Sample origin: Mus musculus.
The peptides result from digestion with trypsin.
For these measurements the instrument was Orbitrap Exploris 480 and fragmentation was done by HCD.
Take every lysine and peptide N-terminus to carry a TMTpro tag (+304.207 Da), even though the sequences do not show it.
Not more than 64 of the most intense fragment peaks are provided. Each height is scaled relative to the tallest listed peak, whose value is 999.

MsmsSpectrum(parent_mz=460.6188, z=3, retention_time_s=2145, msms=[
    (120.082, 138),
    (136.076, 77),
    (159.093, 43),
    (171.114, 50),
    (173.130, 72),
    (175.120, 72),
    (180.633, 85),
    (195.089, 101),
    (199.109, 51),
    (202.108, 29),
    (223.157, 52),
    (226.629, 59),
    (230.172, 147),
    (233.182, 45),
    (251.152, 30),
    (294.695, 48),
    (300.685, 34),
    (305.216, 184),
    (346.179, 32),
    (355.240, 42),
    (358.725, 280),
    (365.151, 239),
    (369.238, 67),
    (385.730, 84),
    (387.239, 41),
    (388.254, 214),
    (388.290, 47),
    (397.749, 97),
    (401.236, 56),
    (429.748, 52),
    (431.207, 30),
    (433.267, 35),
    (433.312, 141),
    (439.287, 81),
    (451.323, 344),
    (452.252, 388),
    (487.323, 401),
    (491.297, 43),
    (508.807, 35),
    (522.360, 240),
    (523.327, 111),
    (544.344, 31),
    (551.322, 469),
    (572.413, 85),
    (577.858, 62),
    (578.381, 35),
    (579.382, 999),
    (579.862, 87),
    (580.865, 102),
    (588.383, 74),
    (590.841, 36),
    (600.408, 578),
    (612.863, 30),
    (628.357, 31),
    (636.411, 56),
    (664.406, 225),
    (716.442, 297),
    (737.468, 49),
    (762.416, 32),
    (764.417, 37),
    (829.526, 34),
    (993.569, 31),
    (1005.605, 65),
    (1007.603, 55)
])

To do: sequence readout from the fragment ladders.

Precursor m/z 460.6188 at 3+ works out to 1378.835 Da neutral mass.

In the y series, reading runs from the C-terminus and begins at water plus a proton (19.018):
y1 451.323: +432.305 = K(+304.21)
y2 522.360: +71.037 = A
y3 579.382: +57.022 = G
y4 716.442: +137.060 = H
y5 829.526: +113.084 = L/I
From the last y ion to the intact peptide (MH+): 550.32 = maybe M(+15.99) + V, after taking off the terminal +304.21; order not shown

Starting from a proton (1.007), the b series reads from the N-terminus:
b1 452.252: +451.245 = M(+15.99) with the terminal +304.21
b2 551.322: +99.070 = V
b3 664.406: +113.084 = L/I

We match the spectrum to M[+15.9949]VLHGAK, calculated mass 1378.825 Da. Telling L from I takes more than these masses.

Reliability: 0.99
Marked peaks: 195.089 internal HG | 223.157 internal LH-28 | 251.152 internal LH | 305.216 intact tag | 358.725 y4^2+ | 401.236 b4^2+ | 429.748 b5^2+ | 433.312 y1-18 | 439.287 precursor-64^3+ | 451.323 y1 | 452.252 b1 | 487.323 b2-64 | 522.360 y2 | 523.327 a2 | 551.322 b2 | 579.382 y3 | 600.408 b3-64 | 636.411 a3 | 664.406 b3 | 716.442 y4 | 737.468 b4-64 | 829.526 y5